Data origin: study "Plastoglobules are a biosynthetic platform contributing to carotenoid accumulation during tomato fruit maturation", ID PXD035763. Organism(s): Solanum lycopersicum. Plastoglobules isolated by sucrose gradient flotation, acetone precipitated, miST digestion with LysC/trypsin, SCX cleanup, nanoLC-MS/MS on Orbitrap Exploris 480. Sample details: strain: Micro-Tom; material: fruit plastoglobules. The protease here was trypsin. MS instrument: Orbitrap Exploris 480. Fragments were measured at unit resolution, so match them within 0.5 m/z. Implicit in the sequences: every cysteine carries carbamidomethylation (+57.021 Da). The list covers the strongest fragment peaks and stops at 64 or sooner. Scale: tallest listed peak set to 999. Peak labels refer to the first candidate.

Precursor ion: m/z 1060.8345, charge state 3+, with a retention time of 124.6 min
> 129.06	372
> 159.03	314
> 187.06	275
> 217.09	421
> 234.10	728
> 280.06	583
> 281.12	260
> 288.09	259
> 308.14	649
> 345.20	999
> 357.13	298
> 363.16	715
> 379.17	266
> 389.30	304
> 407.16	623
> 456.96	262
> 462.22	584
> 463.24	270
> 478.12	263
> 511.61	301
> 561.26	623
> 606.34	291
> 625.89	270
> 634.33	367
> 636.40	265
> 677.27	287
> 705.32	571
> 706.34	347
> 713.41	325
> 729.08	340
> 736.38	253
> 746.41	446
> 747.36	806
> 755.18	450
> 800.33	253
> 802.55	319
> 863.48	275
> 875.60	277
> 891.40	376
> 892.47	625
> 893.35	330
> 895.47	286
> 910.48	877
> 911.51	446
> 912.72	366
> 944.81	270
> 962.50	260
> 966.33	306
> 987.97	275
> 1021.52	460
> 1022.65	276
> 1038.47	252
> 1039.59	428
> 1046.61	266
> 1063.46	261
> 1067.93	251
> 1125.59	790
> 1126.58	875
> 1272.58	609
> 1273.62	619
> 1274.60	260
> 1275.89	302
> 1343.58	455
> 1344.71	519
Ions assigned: {"129.06": "y1-H2O", "159.03": "immonium W", "234.10": "y2", "280.06": "a2", "308.14": "b2", "363.16": "y3", "379.17": "a3", "407.16": "b3", "462.22": "y4", "561.26": "y5", "606.34": "a6", "634.33": "b6", "677.27": "a7", "705.32": "b7", "747.36": "y7", "755.18": "b14++", "802.55": "b15-H2O++", "863.48": "a8", "891.40": "b8", "910.48": "y8", "911.51": "y8 isotope", "962.50": "b9", "1038.47": "y9", "1063.46": "b10", "1125.59": "y10", "1272.58": "y11", "1343.58": "y12"}
Candidates, best first:
1. CFVGGLAWATTDQTLSEAFSQYGEVVESK (prob. 99%)
Error: +1.9 ppm | Cleavages seen: 18 of 28 | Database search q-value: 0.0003 | Neutral mass: 3179.482 Da | Stretches of unproven order: C1-F2, G4-L6, T11-T14, L15-E17, G23-E24, S28-K29